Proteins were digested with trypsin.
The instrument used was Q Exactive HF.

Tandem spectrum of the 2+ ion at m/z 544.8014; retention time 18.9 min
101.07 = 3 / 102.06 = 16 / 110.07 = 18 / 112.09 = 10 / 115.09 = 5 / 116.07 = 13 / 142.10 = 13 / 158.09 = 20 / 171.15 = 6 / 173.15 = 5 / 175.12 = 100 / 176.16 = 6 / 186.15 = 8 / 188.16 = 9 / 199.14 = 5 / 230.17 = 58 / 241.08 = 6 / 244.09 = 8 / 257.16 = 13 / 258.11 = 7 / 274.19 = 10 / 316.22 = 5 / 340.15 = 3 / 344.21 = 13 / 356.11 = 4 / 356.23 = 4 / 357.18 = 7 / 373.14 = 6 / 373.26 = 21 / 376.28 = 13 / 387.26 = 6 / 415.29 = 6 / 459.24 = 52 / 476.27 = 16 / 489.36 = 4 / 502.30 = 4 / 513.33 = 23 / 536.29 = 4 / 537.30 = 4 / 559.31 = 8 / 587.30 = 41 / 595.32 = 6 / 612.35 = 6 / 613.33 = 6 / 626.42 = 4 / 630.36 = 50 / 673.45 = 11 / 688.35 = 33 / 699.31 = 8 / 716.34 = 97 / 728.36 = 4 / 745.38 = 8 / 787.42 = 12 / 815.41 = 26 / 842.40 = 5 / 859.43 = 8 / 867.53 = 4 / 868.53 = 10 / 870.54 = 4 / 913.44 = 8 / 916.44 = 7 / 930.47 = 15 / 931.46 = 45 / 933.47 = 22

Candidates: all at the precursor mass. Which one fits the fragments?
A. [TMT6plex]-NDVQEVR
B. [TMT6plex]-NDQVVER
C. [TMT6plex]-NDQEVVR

C fits best. The number of matched b and y ions is 7 for A, 7 for B and 11 for C.

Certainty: 99%
Peak annotations: y1 at 175.12, b4 at 716.34, tag ion at 230.17, b2 at 459.24, y5 at 630.36, b3 at 587.30, a4 at 688.35, b5 at 815.41, y3 at 373.26, y1-17 at 158.09, imm(E) at 102.06, y2-17 at 257.16, b1 at 344.21, a5 at 787.42, y2 at 274.19, imm(R-17) at 112.09, y6 at 745.38, int DQ at 244.09, a3 at 559.31, b4-17 at 699.31, int QE at 258.11, int QEV at 357.18, int DQE at 373.14, y5-18 at 612.35, y5-17 at 613.33, int VV-28 at 171.15, a1 at 316.22, int VV at 199.14, parent-17(2+) at 536.29, y4 at 502.30, y6-17 at 728.36, y3-17 at 356.23, imm(Q) at 101.07